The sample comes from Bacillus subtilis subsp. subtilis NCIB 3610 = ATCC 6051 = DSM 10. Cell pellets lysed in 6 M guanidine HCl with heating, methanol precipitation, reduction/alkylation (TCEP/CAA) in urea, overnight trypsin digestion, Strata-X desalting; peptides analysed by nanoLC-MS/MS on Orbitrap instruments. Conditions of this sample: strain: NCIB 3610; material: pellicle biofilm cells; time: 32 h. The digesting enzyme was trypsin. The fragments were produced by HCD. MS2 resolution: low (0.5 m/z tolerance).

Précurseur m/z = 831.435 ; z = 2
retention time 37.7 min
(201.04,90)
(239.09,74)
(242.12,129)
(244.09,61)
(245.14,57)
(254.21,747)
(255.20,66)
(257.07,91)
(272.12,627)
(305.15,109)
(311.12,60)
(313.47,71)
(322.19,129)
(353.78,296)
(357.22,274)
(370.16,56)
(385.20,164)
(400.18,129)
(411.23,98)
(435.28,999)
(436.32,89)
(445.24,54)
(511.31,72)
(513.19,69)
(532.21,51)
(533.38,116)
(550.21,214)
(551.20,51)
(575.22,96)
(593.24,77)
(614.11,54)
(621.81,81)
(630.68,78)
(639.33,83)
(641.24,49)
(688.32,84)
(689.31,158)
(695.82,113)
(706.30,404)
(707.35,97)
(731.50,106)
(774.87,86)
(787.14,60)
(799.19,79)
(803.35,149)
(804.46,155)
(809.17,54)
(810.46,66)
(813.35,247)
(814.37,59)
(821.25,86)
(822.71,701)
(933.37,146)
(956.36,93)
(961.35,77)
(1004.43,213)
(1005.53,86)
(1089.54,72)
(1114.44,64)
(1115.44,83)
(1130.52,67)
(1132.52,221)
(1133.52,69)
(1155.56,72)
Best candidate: LSAIQQAEDRDLFR, probability 99%
PTMs: none
Chemical formula: C71H116N22O24
Calculated mass: 1660.8533 Da
Bonds covered: 11 of 13
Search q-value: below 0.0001
Source protein: Carbamoyl phosphate synthase pyrimidine-specific large chain (pyrAB, P25994)
Position in protein: 120-133
Protein's organism: Bacillus subtilis
Order not fixed by the main ion series: A7-E8, F13-R14
Fragment matches: 201.04 is b2, 244.09 is a3, 254.21 is b3-H2O, 272.12 is b3, 305.15 is y2-NH3, 322.19 is y2, 357.22 is a4, 385.20 is b4, 435.28 is y3, 436.32 is y3 isotope, 511.31 is y8++, 513.19 is b5, 532.21 is y4-H2O, 550.21 is y4, 551.20 is y4 isotope, 575.22 is y9++, 639.33 is y10++, 641.24 is b6, 688.32 is y5-H2O, 689.31 is y5-NH3, 695.82 is y11++, 706.30 is y5, 707.35 is y5 isotope, 731.50 is y12++, 774.87 is y13++, 803.35 is y6-H2O, 804.46 is y6-NH3, 821.25 is y6, 822.71 is precursor-H2O++, 933.37 is y7-NH3, 956.36 is b9, 1004.43 is y8-NH3, 1005.53 is y8-NH3 isotope, 1132.52 is y9-NH3, 1133.52 is y9-NH3 isotope